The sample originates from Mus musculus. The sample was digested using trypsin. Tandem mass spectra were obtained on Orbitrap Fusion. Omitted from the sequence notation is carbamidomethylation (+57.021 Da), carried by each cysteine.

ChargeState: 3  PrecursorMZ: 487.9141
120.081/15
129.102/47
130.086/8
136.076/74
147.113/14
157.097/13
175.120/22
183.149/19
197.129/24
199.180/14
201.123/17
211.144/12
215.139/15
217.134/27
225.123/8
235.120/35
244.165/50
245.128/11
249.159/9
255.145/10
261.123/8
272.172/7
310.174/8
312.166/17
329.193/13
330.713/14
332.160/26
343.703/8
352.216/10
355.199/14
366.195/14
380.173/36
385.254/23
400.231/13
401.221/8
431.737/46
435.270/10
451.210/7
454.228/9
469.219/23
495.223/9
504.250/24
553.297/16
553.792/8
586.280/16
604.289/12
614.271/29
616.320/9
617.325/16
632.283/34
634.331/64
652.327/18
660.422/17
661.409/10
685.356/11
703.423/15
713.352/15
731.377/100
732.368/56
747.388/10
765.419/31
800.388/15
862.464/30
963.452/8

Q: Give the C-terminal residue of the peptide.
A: R = arginine.

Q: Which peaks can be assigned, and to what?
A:
| m/z | ion |
|---|---|
| 120.081 | F immonium |
| 136.076 | Y immonium |
| 175.120 | y1 |
| 197.129 | int. VP |
| 217.134 | int. PF-CO |
| 235.120 | b2 |
| 245.128 | int. PF |
| 255.145 | y2-NH3 |
| 261.123 | int. PY |
| 272.172 | y2 |
| 312.166 | y3-NH3 |
| 329.193 | y3 |
| 332.160 | int. PYA |
| 366.195 | y7++ |
| 380.173 | b3-H2O |
| 400.231 | y4 |
| 451.210 | b4-H2O |
| 469.219 | b4 |
| 495.223 | int. PYAY |
| 604.289 | a5 |
| 614.271 | b5-H2O |
| 616.320 | y6-H2O |
| 632.283 | b5 |
| 634.331 | y6 |
| 731.377 | y7 |

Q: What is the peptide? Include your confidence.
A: HPYAYVPFSAGPR (very high)